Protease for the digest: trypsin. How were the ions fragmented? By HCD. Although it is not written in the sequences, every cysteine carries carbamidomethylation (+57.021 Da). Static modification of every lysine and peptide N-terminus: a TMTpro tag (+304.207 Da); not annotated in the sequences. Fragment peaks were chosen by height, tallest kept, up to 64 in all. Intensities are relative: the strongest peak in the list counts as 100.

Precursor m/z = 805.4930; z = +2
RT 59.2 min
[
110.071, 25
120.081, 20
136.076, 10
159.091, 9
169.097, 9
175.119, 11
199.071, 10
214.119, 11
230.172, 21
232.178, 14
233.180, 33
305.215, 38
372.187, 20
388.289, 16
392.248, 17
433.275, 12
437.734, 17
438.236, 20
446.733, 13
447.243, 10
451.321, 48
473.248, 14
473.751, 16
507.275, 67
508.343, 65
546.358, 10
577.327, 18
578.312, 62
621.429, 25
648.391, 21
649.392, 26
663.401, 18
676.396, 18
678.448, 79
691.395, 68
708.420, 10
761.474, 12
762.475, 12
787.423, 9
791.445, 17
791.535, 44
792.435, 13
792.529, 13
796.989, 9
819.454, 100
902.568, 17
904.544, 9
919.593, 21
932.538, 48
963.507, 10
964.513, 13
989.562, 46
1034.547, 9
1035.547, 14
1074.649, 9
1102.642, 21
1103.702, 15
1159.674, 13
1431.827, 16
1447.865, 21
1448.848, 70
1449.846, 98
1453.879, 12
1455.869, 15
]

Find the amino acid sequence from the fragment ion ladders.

Neutral precursor mass: 1608.971 Da, from m/z 805.4930 at charge 2+.

For the y series, read from the C-terminus and start from water plus a proton (19.018):
y1 451.321: +432.303 = K(+304.21)
y2 508.343: +57.022 = G
y3 621.429: +113.086 = L/I
y4 678.448: +57.019 = G
y5 791.535: +113.087 = L/I
y6 919.593: +128.058 = Q
From the last y ion to the whole peptide (MH+): 690.39 = a gap, left open

The b ladder begins at 1.007 (a proton) and is read from the N-terminus:
b1 392.248: +391.241 = S with the terminal +304.21
b2 507.275: +115.027 = D
b3 578.312: +71.037 = A
b4 691.395: +113.083 = L/I
b5 819.454: +128.059 = Q
b6 932.538: +113.084 = L/I
b7 989.562: +57.024 = G
b8 1102.642: +113.080 = L/I
b9 1159.674: +57.032 = G
The gap from the last b ion to the whole peptide (MH+, less water) is 432.29, which corresponds to K(+304.21)

The peptide that matches is SDALQLGLGK, with a calculated mass of 1608.970 Da. The ladders do not distinguish L from I.

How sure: high, 99%
Marked peaks:
m/z 305.215: tag ion
m/z 392.248: b1
m/z 451.321: y1
m/z 507.275: b2
m/z 508.343: y2
m/z 578.312: b3
m/z 621.429: y3
m/z 663.401: a4
m/z 678.448: y4
m/z 691.395: b4
m/z 791.535: y5
m/z 796.989: prec-17^2
m/z 819.454: b5
m/z 902.568: y6-17
m/z 904.544: a6
m/z 919.593: y6
m/z 932.538: b6
m/z 989.562: b7
m/z 1074.649: a8
m/z 1102.642: b8
m/z 1159.674: b9